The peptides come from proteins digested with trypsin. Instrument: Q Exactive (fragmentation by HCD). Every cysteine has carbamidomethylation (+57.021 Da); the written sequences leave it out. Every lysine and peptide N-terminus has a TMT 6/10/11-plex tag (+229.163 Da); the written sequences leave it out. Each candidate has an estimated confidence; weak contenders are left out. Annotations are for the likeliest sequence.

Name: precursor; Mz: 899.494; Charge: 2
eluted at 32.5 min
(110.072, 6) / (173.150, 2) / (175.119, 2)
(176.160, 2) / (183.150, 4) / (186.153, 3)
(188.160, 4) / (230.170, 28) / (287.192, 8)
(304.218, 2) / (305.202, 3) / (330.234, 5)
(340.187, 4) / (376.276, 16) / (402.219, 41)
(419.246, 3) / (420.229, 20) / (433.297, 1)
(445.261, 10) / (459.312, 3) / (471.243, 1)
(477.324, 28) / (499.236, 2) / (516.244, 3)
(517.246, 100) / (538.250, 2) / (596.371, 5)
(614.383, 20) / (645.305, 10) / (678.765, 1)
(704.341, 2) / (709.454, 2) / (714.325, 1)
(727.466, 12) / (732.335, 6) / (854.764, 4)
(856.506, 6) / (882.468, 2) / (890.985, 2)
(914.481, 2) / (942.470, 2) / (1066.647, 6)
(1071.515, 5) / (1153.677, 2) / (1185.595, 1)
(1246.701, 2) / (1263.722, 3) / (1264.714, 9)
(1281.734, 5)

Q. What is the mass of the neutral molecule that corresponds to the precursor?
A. Neutral mass = 2 × (m/z − 1.00728) = 1796.973 Da.

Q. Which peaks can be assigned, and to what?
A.
110.072 → immonium H
230.170 → tag ion
287.192 → b(1)
340.187 → int PIE
376.276 → y(1)
402.219 → b(2)
459.312 → y(2)-H2O
477.324 → y(2)
499.236 → b(3)-H2O
517.246 → b(3)
596.371 → y(3)-H2O
614.383 → y(3)
645.305 → b(4)
704.341 → a(5)
709.454 → y(4)-H2O
714.325 → b(5)-H2O
727.466 → y(4)
732.335 → b(5)
856.506 → y(5)
890.985 → prec-NH3 2+
914.481 → a(7)
942.470 → b(7)
1066.647 → y(7)
1071.515 → b(8)
1153.677 → y(8)
1263.722 → y(9)-H2O
1264.714 → y(9)-NH3
1281.734 → y(9)

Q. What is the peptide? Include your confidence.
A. GDN[Deamidated]QSPIELHTK
Certainty: 99%